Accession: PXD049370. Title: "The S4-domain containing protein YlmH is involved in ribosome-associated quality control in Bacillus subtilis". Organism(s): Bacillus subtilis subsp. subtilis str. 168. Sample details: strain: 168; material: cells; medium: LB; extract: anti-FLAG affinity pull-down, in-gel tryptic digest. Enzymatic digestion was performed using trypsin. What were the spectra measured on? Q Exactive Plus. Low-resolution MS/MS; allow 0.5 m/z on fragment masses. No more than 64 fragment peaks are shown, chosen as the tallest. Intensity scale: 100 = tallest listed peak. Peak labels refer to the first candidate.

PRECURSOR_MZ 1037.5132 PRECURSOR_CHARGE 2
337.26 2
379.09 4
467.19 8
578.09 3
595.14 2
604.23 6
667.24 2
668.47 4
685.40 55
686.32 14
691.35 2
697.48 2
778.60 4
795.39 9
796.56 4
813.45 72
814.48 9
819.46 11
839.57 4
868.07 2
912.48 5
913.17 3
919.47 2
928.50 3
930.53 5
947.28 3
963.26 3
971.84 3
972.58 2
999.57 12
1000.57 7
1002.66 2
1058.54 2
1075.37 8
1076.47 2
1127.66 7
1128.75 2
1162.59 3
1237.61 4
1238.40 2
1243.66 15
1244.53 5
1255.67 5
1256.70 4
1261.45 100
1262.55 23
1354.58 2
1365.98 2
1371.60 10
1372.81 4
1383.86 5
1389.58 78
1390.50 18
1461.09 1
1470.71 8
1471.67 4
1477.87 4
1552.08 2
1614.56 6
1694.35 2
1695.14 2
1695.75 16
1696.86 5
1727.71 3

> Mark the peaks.
b3: 379.09
b5: 604.23
y6-NH3: 668.47
y6: 685.40
y6 M+1: 686.32
b6: 691.35
y7-H2O: 795.39
y7-H2O M+1: 796.56
y7: 813.45
y7 M+1: 814.48
b7: 819.46
y8: 912.48
b8-NH3: 930.53
b8: 947.28
y9: 999.57
y9 M+1: 1000.57
b9: 1075.37
b9 M+1: 1076.47
y10: 1127.66
y10 M+1: 1128.75
b10: 1162.59
y11-H2O: 1237.61
b11-H2O: 1243.66
y11: 1255.67
y11 M+1: 1256.70
b11: 1261.45
b11 M+1: 1262.55
b12-H2O: 1371.60
y12: 1383.86
b12: 1389.58
b12 M+1: 1390.50
y13: 1470.71
y13 M+1: 1471.67
b14: 1614.56
y15: 1695.75
y15 M+1: 1696.86
b15: 1727.71

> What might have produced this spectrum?
SYQPQSQQQSVQPQLQSI
How sure: very high, 99%
Competing matches: -

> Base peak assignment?
The peak at m/z 1261.45 is b11: the first 11 residues (SYQPQSQQQSV), charge 1+.

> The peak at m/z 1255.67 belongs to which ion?
You are looking at y11 at m/z 1255.67, which corresponds to the last 11 residues (QQSVQPQLQSI), charge 1+.